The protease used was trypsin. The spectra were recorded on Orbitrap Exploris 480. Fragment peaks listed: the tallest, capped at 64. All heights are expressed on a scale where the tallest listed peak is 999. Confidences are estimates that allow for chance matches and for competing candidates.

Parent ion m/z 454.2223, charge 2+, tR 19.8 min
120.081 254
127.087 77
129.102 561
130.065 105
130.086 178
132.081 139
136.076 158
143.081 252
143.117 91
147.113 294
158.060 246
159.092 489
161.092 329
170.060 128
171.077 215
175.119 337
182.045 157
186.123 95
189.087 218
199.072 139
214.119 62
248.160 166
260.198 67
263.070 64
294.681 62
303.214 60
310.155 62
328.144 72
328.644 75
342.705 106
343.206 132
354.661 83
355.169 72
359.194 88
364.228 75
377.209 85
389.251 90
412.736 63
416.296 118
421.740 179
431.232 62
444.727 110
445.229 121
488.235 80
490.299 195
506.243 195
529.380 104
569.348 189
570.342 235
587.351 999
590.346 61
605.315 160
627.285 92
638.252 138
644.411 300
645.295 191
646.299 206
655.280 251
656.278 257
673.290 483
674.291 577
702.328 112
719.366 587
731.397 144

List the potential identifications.
STNVEETK
Confidence: near certain, 99%

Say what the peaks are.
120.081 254 none
127.087 77 none
129.102 561 y1-H2O
130.065 105 none
130.086 178 y1-NH3
132.081 139 none
136.076 158 none
143.081 252 none
143.117 91 none
147.113 294 y1
158.060 246 none
159.092 489 none
161.092 329 a2
170.060 128 none
171.077 215 b2-H2O
175.119 337 none
182.045 157 none
186.123 95 none
189.087 218 b2
199.072 139 none
214.119 62 none
248.160 166 y2
260.198 67 none
263.070 64 none
294.681 62 none
303.214 60 none
310.155 62 none
328.144 72 none
328.644 75 none
342.705 106 none
343.206 132 none
354.661 83 none
355.169 72 none
359.194 88 y3-H2O
364.228 75 none
377.209 85 y3
389.251 90 none
412.736 63 none
416.296 118 none
421.740 179 none
431.232 62 none
444.727 110 none
445.229 121 none
488.235 80 y4-H2O
490.299 195 none
506.243 195 y4
529.380 104 none
569.348 189 none
570.342 235 none
587.351 999 none
590.346 61 none
605.315 160 y5
627.285 92 none
638.252 138 none
644.411 300 none
645.295 191 none
646.299 206 none
655.280 251 none
656.278 257 none
673.290 483 none
674.291 577 none
702.328 112 y6-NH3
719.366 587 y6
731.397 144 none

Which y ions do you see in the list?
y1, y2, y3, y4, y5 and y6.

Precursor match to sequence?
Theory gives m/z 454.2220; the error is then +0.7 ppm.